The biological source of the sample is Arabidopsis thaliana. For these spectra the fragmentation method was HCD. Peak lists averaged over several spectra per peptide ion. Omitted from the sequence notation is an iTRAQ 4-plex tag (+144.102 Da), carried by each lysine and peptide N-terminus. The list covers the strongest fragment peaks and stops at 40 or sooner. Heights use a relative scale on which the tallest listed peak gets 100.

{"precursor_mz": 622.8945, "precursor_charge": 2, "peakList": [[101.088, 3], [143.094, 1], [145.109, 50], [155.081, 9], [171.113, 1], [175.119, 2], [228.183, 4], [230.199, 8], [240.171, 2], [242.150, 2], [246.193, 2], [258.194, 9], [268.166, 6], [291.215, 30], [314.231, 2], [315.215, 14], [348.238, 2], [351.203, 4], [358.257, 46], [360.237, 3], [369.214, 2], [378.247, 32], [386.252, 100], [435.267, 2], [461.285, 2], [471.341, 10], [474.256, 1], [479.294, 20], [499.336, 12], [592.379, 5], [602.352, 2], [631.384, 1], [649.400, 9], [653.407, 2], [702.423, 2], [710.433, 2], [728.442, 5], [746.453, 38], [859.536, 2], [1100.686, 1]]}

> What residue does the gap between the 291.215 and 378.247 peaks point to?
Here the gap is 87.032, a match for serine (S) with its residue mass of 87.032.

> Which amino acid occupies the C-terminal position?
Lysine, written K.

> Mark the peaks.
  291.215 y1
  378.247 y2
  479.294 y3
  592.379 y4
  649.400 y5
  746.453 y6
  859.536 y7
  258.194 b1
  315.215 b2
  386.252 b3
  499.336 b4
  653.407 b6
  360.237 y2-H2O
  461.285 y3-H2O
  631.384 y5-H2O
  728.442 y6-H2O
  230.199 a1
  358.257 a3
  471.341 a4
  155.081 internal-PG
  171.113 internal-GL
  242.150 internal-GAL
  268.166 internal-LPG
  369.214 internal-PGLT
  145.109 tag ion

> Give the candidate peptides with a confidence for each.
LGALPGLTSK
Certainty: very high, 99%

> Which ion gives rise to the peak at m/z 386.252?
Ion b3 is the peak at m/z 386.252: the first 3 residues (LGA), charge 1+.

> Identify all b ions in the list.
b1, b2, b3, b4 and b6.

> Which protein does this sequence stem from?
Small ribosomal subunit protein uS4c (rps4, P56799), residues 15 to 24.

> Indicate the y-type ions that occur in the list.
y1, y2, y3, y4, y5, y6 and y7.